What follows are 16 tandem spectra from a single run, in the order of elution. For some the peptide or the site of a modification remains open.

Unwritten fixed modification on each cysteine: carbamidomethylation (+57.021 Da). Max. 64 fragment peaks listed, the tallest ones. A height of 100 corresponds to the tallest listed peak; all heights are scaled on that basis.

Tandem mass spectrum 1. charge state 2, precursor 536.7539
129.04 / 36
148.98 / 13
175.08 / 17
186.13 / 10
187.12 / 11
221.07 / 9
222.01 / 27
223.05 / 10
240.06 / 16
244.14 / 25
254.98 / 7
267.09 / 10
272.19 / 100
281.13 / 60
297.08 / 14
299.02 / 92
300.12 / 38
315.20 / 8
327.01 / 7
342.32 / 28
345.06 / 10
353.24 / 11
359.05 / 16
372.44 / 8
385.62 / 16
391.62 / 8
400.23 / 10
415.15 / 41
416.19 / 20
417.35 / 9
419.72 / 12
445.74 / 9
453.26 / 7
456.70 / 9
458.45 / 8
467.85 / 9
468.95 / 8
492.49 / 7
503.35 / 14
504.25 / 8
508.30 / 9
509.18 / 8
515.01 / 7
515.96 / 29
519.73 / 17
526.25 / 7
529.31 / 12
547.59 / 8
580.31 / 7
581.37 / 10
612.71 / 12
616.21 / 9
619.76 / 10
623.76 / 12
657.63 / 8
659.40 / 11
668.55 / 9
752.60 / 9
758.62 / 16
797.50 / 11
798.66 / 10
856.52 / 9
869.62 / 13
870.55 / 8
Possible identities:
#1 GDAATQAADPR [95%]
Calculated monoisotopic mass: 1071.4945 Da
Mass error: -1.2 ppm
Cleavages seen: 7 of 10
Observed mass: 1071.493 Da
Order taken from the database: D2-A3, T5-Q6, A8-D9
Ion assignments:
272.19	y2
415.15	y8(2+)
244.14	b3
175.08	y1
297.08	b4-H2O
529.31	y5
508.30	y10(2+)
315.20	b4
458.45	y4
526.25	b6-H2O

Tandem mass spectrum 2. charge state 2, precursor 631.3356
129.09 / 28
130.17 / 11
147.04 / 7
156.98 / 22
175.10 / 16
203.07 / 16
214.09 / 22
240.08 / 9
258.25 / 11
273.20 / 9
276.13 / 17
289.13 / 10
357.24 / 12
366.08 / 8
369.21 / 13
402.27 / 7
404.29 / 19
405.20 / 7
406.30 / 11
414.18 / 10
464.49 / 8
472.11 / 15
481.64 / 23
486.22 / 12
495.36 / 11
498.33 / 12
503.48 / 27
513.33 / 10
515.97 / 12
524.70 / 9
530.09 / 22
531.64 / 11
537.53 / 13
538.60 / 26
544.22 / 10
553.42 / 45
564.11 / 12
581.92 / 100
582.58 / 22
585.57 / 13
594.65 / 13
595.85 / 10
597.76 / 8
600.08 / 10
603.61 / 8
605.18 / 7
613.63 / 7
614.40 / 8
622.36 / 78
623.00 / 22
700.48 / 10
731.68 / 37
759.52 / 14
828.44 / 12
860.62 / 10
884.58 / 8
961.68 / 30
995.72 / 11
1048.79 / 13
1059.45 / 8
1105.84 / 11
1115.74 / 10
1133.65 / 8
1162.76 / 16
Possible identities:
#1 EGSQIPFARTR [40%]
Observed mass: 1260.657 Da
Ion assignments:
622.36	precursor-H2O(2+)
503.48	y4
538.60	y9(2+)
276.13	y2
175.10	y1
759.52	b7
498.33	b5-NH3
258.25	y2-H2O
860.62	y7
1115.74	y10-NH3
402.27	b4

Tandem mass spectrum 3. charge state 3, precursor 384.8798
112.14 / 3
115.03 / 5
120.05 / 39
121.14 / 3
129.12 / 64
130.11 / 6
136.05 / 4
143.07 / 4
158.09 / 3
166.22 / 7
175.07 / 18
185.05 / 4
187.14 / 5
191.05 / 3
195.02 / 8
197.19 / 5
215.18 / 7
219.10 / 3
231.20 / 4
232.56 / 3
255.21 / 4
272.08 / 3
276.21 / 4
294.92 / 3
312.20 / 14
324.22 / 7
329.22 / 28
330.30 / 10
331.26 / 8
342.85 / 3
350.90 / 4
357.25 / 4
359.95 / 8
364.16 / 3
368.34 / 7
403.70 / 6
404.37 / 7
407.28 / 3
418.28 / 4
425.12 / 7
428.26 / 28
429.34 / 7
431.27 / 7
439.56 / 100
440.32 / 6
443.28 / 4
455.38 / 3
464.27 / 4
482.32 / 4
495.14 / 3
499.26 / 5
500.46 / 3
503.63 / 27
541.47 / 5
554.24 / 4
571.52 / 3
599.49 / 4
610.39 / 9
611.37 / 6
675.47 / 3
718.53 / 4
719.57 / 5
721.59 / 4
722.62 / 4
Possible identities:
#1 FKAAFQERR [95%]
Calculated monoisotopic mass: 1151.6200 Da
Mass error: -2.1 ppm
Cleavages seen: 4 of 8
Observed mass: 1151.618 Da
Order taken from the database: F5-R8
Ion assignments:
439.56	y7(2+)
120.05	immonium F
329.22	b3-H2O
503.63	y8(2+)
175.07	y1
276.21	b2
418.28	b4

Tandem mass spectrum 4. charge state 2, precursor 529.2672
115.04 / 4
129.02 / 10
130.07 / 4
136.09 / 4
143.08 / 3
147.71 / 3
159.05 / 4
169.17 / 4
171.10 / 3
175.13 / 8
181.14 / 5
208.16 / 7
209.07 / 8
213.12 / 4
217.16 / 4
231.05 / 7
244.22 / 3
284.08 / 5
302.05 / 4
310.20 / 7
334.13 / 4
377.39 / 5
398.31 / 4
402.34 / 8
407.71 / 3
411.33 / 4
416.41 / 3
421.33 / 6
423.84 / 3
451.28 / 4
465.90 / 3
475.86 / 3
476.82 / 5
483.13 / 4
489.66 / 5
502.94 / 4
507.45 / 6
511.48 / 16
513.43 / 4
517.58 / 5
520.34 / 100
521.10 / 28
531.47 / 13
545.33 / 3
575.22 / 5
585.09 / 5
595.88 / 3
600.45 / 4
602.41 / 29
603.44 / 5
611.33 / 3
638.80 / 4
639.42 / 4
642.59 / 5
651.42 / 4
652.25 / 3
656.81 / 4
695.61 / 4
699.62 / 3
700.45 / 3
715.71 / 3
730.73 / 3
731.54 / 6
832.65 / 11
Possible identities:
#1 QPTEAENIR [85%]
Calculated monoisotopic mass: 1056.5200 Da
Mass error: -0.1 ppm
Cleavages seen: 6 of 8
Observed mass: 1056.520 Da
Order taken from the database: Q1-P2, N7-I8
Ion assignments:
520.34	precursor-H2O(2+)
602.41	y5
531.47	y4
832.65	y7
402.34	y3
209.07	b2-NH3
175.13	y1
208.16	b2-H2O
310.20	b3-NH3
731.54	y6
603.44	y5 isotope
513.43	y4-H2O
639.42	b6-NH3

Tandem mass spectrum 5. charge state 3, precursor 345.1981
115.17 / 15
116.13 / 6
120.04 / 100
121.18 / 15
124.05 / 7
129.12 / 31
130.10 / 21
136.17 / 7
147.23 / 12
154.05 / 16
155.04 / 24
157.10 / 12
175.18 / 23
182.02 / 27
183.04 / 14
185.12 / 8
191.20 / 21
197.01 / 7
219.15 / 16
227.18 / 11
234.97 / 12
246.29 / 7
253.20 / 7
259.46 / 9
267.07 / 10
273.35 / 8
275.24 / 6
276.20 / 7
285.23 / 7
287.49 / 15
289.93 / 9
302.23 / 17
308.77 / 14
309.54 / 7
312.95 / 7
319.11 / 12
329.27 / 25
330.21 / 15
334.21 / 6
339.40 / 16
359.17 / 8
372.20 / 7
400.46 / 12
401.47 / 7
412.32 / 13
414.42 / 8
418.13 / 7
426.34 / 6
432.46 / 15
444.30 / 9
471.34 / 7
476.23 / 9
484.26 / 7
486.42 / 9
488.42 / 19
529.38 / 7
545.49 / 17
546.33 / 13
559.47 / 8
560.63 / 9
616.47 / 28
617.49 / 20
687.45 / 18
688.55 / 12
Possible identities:
#1 QAFAALREK [95%]
Calculated monoisotopic mass: 1032.5716 Da
Mass error: +0.8 ppm
Cleavages seen: 6 of 8
Observed mass: 1032.572 Da
Order taken from the database: Q1-F3
Ion assignments:
120.04	immonium F
129.12	y1-H2O
616.47	y5
329.27	b3-H2O
687.45	y6
545.49	y4
339.40	precursor-H2O(3+)
432.46	y3
308.77	y5(2+)
147.23	y1
276.20	y2
471.34	b5-H2O

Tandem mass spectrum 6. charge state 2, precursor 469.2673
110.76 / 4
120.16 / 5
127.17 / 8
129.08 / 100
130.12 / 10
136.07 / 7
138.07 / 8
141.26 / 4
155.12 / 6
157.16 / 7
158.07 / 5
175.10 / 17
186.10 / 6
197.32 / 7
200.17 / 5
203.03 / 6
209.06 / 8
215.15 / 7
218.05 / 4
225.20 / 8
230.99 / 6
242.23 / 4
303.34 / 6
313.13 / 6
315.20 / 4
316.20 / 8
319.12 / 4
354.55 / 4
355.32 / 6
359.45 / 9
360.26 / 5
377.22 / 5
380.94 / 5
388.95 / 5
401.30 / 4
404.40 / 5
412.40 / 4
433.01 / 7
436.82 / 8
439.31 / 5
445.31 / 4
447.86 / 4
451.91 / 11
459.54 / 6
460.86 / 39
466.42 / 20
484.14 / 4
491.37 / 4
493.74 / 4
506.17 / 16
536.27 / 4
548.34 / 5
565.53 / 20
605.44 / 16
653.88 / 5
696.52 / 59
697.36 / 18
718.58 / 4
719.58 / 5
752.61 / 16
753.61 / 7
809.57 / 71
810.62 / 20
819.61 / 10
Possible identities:
#1 KLMVYAGR [98%]
Calculated monoisotopic mass: 936.5215 Da
Mass error: -1.6 ppm
Cleavages seen: 6 of 7
Observed mass: 936.520 Da
Order taken from the database: A6-G7
Ion assignments:
809.57	y7
696.52	y6
810.62	y7 isotope
466.42	y4
565.53	y5
697.36	y6 isotope
175.10	y1
355.32	b3-H2O
303.34	y3

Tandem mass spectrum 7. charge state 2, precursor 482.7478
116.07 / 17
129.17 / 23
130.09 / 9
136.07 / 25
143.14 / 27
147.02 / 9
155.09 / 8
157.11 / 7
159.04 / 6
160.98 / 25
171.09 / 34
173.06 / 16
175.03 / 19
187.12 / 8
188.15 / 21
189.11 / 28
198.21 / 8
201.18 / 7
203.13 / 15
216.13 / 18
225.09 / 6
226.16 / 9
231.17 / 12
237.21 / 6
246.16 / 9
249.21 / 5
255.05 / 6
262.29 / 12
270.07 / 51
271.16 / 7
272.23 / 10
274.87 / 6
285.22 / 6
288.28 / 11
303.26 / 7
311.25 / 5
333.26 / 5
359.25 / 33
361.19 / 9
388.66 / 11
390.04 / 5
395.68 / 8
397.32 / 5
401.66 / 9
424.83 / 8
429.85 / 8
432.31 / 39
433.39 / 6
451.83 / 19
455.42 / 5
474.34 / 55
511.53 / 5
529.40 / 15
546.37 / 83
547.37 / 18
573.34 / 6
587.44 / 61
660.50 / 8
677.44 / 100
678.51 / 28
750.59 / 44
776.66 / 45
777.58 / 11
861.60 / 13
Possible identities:
#1 STVMNGISR [95%]
Calculated monoisotopic mass: 963.4808 Da
Mass error: +0.3 ppm
Cleavages seen: 6 of 8
Observed mass: 963.481 Da
Order taken from the database: S1-T2, G6-I7
Ion assignments:
677.44	y6
546.37	y5
776.66	y7
432.31	y4
171.09	b2-H2O
678.51	y6 isotope
189.11	b2
175.03	y1
547.37	y5 isotope
262.29	y2
777.58	y7 isotope
288.28	b3
660.50	y6-NH3
157.11	y1-H2O
433.39	y4 isotope
573.34	b6-NH3

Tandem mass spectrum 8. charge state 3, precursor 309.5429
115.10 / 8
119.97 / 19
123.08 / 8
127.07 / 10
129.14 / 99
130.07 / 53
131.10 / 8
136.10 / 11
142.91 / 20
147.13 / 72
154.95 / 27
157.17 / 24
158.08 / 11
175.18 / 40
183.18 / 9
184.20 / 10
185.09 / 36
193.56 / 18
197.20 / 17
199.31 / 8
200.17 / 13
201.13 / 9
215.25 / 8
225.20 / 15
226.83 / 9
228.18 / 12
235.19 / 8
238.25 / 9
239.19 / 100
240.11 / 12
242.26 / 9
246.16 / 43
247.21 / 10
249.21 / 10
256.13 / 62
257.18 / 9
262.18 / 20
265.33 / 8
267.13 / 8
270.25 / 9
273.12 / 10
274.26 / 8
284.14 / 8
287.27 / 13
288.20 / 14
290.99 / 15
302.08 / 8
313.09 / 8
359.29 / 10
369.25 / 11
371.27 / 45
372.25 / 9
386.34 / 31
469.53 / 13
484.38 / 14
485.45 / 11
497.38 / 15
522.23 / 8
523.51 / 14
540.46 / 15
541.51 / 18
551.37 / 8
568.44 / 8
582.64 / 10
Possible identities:
#1 VRIQAIVK [90%]
Calculated monoisotopic mass: 925.6073 Da
Mass error: -0.4 ppm
Cleavages seen: 6 of 7
Observed mass: 925.607 Da
Order taken from the database: V1-R2
Ion assignments:
239.19	b2-NH3
147.13	y1
256.13	b2
246.16	y2
185.09	b3(2+)
497.38	b4
228.18	a2 or y2-H2O
369.25	b3
359.29	y3
249.21	b4(2+)
568.44	b5
551.37	b5-NH3

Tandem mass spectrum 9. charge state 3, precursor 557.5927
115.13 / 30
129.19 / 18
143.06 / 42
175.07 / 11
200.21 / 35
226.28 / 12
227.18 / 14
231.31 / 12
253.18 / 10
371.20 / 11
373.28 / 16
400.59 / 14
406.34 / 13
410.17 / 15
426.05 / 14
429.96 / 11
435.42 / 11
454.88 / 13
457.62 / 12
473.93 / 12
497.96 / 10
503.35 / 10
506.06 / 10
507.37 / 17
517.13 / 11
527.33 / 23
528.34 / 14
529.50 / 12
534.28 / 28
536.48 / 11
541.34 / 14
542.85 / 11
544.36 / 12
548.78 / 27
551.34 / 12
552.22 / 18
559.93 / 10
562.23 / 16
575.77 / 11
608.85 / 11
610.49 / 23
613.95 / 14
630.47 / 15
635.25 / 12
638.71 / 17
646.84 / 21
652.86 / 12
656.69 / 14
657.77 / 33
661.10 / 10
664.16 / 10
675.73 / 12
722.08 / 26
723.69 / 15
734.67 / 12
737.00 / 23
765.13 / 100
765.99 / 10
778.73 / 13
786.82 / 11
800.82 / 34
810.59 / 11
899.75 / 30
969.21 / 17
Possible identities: unassigned
Observed mass: 1669.756 Da

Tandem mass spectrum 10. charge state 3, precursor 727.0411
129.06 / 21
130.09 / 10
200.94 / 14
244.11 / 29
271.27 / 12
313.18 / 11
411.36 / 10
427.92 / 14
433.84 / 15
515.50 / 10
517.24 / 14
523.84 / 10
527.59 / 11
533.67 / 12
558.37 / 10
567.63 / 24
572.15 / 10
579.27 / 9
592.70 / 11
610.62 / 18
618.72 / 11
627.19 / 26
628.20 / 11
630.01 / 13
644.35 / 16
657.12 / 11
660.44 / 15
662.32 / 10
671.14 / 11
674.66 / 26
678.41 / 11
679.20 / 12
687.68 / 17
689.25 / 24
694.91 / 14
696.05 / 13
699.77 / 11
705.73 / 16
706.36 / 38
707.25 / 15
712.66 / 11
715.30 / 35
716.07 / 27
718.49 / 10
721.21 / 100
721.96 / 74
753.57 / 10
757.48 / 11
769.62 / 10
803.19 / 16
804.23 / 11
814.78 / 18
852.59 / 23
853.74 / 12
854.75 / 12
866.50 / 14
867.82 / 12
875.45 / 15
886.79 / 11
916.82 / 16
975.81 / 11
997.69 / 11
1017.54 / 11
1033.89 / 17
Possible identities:
#1 LSM[Oxidation]KVVDQETGEDLTEKLK [65%]
Observed mass: 2178.101 Da
Ion assignments:
721.21	precursor-H2O(3+)
567.63	y10(2+)
852.59	y15(2+)
129.06	y1-H2O
1033.89	y18(2+)
916.82	y16(2+)
803.19	y14(2+)
517.24	y4
558.37	b5-NH3 or y10-H2O(2+)
523.84	b9(2+)
753.57	y13(2+)

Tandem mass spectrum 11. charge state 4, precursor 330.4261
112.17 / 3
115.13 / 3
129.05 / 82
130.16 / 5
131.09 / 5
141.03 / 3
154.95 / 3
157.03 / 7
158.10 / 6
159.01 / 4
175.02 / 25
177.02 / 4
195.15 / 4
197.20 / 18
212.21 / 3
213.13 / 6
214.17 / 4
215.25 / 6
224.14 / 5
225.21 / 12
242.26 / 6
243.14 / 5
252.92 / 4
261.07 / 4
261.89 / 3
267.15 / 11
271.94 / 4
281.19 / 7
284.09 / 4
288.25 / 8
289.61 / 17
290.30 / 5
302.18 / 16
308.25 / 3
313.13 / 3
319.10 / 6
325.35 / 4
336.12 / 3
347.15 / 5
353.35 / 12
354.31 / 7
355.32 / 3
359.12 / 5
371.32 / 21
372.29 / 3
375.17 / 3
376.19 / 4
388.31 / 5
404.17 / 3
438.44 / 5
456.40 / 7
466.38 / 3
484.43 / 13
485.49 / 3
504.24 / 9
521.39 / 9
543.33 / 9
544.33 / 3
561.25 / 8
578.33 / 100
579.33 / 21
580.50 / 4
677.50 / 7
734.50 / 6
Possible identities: unidentified
Observed mass: 1317.675 Da

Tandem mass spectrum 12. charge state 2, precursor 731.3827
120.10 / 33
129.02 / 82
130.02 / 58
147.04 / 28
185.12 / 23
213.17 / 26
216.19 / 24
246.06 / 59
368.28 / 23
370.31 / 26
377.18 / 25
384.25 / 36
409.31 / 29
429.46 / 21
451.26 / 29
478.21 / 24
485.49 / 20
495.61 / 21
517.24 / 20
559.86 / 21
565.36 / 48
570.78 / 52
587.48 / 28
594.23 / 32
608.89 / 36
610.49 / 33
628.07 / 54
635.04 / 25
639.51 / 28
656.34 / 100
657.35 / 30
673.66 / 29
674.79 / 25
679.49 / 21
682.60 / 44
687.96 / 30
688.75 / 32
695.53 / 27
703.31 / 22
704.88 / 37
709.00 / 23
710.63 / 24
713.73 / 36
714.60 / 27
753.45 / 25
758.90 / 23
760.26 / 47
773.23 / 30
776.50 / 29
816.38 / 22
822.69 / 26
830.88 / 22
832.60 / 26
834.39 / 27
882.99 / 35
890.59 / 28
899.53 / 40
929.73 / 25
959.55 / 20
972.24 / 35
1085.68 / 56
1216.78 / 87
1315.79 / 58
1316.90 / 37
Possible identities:
#1 LAMAQIRDADMVK [90%]
Calculated monoisotopic mass: 1460.7480 Da
Mass error: +2.0 ppm
Cleavages seen: 6 of 12
Observed mass: 1460.751 Da
Order taken from the database: L1-A2, M3-I6, R7-D8, A9-D10
Ion assignments:
1216.78	b11
246.06	y2
1315.79	b12
1085.68	b10
899.53	b8
1316.90	b12 isotope
608.89	b11(2+)
610.49	b6-H2O
147.04	y1
639.51	y11(2+)
834.39	y7
377.18	y3
185.12	b2

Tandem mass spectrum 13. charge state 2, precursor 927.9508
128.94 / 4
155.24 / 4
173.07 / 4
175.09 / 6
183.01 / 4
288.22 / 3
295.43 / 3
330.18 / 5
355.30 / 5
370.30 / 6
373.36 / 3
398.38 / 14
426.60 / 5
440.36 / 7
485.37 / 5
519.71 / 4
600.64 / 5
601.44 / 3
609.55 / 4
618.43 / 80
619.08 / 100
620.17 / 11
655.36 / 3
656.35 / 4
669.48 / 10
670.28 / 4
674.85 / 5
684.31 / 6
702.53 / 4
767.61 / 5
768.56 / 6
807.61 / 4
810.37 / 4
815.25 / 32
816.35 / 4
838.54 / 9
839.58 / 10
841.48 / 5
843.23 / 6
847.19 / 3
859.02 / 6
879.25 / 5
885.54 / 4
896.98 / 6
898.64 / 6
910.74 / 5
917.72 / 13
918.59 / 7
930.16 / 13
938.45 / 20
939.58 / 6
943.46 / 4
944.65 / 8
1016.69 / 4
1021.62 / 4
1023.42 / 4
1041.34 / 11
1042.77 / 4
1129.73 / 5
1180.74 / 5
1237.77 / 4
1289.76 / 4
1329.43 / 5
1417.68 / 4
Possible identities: no reliable match
Observed mass: 1853.887 Da

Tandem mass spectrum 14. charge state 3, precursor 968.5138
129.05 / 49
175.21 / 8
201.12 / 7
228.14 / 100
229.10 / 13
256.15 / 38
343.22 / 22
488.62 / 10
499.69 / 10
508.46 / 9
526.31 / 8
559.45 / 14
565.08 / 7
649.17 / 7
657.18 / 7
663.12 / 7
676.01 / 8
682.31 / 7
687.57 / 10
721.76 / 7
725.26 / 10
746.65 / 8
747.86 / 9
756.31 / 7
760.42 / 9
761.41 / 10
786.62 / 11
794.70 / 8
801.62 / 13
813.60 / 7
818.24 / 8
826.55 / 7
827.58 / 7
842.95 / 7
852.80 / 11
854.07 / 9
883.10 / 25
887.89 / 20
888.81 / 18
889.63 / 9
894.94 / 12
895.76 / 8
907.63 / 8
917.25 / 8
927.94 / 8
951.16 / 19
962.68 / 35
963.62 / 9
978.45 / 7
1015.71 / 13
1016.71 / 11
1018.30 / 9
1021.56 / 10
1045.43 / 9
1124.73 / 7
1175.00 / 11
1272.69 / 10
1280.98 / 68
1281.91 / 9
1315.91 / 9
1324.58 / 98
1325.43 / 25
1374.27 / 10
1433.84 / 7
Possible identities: none found
Observed mass: 2902.520 Da

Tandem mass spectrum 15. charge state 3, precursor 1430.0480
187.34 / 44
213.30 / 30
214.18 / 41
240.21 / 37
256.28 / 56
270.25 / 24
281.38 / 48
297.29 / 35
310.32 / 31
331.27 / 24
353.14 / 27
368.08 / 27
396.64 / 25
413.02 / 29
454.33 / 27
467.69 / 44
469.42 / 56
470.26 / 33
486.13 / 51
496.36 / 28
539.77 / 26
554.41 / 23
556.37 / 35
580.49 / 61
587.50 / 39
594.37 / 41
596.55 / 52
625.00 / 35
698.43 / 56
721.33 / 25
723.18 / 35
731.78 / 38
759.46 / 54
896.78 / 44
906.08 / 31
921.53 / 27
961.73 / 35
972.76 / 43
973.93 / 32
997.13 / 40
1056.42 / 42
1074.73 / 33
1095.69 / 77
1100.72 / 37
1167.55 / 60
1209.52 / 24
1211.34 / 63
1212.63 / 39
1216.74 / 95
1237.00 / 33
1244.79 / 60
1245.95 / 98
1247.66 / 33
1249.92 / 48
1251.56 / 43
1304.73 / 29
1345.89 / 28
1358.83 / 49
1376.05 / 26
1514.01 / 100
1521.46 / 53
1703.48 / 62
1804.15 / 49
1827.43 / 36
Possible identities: no confident match
Observed mass: 4287.122 Da

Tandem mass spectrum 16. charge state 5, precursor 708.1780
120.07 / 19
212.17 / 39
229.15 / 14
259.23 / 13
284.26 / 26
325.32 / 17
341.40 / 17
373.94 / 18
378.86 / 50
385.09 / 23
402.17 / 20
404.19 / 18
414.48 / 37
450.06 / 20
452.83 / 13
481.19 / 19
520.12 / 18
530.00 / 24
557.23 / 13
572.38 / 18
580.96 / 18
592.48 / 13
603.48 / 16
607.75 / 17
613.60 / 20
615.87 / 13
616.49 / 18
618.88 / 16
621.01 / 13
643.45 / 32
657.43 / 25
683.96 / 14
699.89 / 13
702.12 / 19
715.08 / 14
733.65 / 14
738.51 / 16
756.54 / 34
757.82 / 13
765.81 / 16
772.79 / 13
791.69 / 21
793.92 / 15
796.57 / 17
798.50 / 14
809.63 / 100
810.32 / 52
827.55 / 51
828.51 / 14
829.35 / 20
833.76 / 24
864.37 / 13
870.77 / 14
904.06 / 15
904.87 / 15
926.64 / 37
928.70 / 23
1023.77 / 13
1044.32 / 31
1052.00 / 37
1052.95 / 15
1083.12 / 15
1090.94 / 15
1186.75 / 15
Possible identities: none found
Observed mass: 3535.854 Da

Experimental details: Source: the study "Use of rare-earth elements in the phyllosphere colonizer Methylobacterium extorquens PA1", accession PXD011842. The sample originates from Methylorubrum extorquens PA1. Experimental condition: strain: PA1; material: bacterial cells. The digest was prepared with trypsin. MS/MS on Orbitrap Fusion, fragmentation by HCD. Fragments were measured at unit resolution, so match them within 0.5 m/z.